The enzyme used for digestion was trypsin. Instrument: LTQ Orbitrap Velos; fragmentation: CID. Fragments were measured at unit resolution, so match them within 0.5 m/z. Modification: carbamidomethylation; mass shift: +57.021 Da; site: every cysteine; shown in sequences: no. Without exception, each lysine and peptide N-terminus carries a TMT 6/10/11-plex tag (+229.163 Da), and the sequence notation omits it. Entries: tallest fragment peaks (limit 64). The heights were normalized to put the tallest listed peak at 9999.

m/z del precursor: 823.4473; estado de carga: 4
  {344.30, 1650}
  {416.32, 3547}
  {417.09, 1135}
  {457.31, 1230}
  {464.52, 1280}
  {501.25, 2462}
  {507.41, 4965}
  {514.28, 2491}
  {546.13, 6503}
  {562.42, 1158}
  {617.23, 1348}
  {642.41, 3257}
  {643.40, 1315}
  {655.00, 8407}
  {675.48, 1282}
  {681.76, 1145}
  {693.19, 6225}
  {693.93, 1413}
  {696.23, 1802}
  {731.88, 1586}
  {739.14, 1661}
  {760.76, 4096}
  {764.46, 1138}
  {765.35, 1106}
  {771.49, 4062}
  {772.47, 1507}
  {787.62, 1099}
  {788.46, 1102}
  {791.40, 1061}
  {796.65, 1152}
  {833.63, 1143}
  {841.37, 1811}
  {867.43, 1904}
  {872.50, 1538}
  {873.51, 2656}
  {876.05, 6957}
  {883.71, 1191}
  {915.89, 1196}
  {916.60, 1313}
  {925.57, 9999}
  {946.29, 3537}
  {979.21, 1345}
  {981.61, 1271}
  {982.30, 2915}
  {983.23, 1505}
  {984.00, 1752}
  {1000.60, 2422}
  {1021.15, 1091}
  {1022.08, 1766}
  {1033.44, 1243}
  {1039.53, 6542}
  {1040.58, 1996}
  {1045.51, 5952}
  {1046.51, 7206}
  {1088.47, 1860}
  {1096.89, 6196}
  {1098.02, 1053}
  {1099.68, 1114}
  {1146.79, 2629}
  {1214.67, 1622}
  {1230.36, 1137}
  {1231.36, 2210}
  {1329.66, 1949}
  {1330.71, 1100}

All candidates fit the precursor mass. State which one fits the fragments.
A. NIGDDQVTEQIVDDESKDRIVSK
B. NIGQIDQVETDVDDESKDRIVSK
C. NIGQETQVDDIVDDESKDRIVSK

NIGQETQVDDIVDDESKDRIVSK, choice C.

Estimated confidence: 99%
Ion assignments: 562.42: y3; 675.48: y4; 416.32: y5(2+); 760.76: y9(2+); 981.61: y13(2+); 655.00: y13(3+); 1039.53: y14(2+); 693.19: y14(3+); 1096.89: y15(2+); 344.30: b1; 457.31: b2; 514.28: b3; 642.41: b4; 872.50: b6; 1000.60: b7; 1099.68: b8; 1214.67: b9; 1329.66: b10; 771.49: b5 or b12(2+); 643.40: b4 iso1; 1330.71: b10 iso1